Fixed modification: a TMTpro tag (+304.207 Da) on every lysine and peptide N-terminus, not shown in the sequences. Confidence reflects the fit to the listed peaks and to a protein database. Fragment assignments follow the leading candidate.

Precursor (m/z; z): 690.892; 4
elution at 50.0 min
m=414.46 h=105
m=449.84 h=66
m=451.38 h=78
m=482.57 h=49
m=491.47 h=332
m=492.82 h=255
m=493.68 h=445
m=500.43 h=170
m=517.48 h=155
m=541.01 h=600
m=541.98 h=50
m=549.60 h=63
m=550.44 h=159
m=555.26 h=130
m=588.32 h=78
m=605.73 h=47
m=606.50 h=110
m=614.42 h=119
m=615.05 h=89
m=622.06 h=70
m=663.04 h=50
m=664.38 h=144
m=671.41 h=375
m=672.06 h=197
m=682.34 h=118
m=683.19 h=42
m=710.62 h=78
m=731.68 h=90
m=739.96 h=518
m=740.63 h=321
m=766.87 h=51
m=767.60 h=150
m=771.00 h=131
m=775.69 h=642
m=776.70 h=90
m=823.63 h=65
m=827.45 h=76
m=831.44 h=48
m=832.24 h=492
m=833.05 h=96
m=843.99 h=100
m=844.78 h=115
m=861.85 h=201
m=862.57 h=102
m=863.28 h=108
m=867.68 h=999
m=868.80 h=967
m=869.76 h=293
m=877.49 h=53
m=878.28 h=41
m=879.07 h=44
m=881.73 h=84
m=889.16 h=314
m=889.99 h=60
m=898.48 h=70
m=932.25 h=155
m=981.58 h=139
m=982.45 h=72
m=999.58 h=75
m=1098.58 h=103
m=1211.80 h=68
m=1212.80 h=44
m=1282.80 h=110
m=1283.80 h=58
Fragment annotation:
775.69 y8^2
541.01 b8-H2O^2
739.96 y7^2
832.24 y9^2
671.41 y6^2
889.16 b14^2
492.82 y3^2
500.43 b7^2
517.48 y8^3
932.25 y11^2
767.60 b12^2
664.38 b4
981.58 b7-H2O
771.00 b16^3
555.26 y9^3
614.42 y5^2
1282.80 b10
606.50 b9^2
414.46 b5^2
1098.58 b8
881.73 y10^2
451.38 y1
588.32 y10^3
710.62 b11^2
827.45 b5
999.58 b7
898.48 b6
1211.80 b9
1283.80 b10 iso1
831.44 b13^2
1212.80 b9 iso1
Candidates:
* TSGNYATVIAHNQDTKK [firm, 99%]
Chemical formula: C102[13C]21H201N27[15N]6O37 | Theoretical neutral mass: 2759.5388 Da | Intensity explained: 50% | Cleavages seen: 12 of 16 | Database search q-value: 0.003 | Residues the ladder does not order: T1-N4, T15-K16

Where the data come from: Material from Drosophila melanogaster was analysed. The study maps proteins in proximity to the receptor tyrosine kinase Alk in the Drosophila larval brain by in vivo proximity labelling with BirA*, TurboID and miniTurbo fused to endogenous Alk via CRISPR/Cas9 knock-in. Biotinylated proteins were enriched on streptavidin and quantified by multiplexed TMTpro LC-MS/MS against control brains. Recorded for this sample: material: larval brain; extract: streptavidin pull-down of biotinylated proteins. Enzyme: trypsin. The instrument was Orbitrap Fusion Lumos, and the fragmentation method was CID. Fragments were measured at unit resolution, so match them within 0.5 m/z.